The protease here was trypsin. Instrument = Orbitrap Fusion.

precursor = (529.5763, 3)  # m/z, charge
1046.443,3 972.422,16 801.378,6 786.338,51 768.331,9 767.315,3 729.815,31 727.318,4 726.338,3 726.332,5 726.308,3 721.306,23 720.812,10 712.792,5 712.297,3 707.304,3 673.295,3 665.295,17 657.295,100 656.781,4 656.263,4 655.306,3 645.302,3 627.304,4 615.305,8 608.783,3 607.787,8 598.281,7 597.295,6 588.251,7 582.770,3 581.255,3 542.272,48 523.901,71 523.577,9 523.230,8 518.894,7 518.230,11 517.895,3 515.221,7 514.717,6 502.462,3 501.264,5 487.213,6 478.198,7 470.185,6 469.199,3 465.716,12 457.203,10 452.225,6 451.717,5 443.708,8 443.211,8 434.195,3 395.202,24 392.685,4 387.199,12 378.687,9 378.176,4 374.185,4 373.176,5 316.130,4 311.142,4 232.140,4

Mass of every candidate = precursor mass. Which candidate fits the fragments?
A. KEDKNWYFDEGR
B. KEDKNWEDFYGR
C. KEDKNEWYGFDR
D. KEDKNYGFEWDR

B, KEDKNWEDFYGR.

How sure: 99%
Annotation: {"y5+": 657.30, "precursor-NH3+++": 523.90, "y6+": 786.34, "y4+": 542.27, "y11++": 729.82, "y3+": 395.20, "y11-NH3++": 721.31, "y10++": 665.30, "y7+": 972.42, "b7++": 465.72, "b7-NH3++": 457.20, "y11-H2O++": 720.81, "y6-H2O+": 768.33, "precursor-H2O+++": 523.58, "b8++": 523.23, "b5+": 615.31, "y9++": 607.79, "b8-NH3++ 13C": 515.22, "b9-NH3++": 588.25, "b5-NH3+": 598.28, "y7-NH3++": 478.20, "b6+": 801.38, "b8-NH3++": 514.72, "b5-H2O+": 597.30, "int. EDKN": 487.21, "b3+": 373.18, "b4+": 501.26, "y10-NH3++": 656.78, "b6-NH3++": 392.69, "y2+": 232.14, "int. WE": 316.13, "y3-NH3+": 378.18}